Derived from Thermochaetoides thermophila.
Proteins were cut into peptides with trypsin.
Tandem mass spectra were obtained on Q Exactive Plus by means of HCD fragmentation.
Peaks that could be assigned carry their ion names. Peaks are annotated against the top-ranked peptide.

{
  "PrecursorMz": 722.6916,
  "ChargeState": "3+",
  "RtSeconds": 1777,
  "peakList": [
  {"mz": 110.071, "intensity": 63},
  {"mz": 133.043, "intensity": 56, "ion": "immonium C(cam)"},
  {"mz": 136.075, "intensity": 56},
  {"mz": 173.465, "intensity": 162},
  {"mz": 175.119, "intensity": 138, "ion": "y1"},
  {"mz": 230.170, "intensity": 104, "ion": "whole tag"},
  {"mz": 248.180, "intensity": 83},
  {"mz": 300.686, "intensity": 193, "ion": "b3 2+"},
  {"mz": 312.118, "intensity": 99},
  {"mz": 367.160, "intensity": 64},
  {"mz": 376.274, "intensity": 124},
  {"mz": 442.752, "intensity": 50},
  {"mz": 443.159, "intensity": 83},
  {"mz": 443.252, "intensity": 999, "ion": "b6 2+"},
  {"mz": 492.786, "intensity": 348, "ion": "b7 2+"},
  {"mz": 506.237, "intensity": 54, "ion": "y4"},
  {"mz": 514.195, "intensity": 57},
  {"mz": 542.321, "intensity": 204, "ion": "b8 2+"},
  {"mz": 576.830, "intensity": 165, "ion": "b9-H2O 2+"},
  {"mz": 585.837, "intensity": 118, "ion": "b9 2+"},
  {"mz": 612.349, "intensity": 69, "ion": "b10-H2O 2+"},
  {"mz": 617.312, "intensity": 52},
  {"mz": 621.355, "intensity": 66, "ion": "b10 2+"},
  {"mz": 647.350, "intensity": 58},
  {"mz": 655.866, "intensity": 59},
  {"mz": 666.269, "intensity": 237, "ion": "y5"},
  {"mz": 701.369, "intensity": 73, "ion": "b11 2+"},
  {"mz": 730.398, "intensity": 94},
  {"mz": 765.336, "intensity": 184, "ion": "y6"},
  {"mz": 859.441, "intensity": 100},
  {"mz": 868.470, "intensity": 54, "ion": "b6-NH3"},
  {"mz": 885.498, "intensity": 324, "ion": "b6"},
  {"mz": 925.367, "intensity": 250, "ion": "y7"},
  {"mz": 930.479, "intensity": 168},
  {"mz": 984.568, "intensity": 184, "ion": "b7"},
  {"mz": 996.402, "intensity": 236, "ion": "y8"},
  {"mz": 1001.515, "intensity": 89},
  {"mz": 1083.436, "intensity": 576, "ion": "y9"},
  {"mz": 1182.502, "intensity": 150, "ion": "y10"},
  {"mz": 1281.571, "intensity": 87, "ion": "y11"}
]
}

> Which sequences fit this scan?
(+229.16)-RVDVADVVSAC(+57.02)VC(+57.02)AMER, 0.99

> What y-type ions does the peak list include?
y1, y4, y5, y6, y7, y8, y9, y10 and y11.

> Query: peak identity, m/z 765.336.
The signal at m/z 765.336 corresponds to y6, namely the last 6 residues (VCAMER), charge 1+.

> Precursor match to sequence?
Theoretical m/z 722.6937; mass error -3.0 ppm.

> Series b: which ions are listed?
b3, b6, b7, b8, b9, b10 and b11.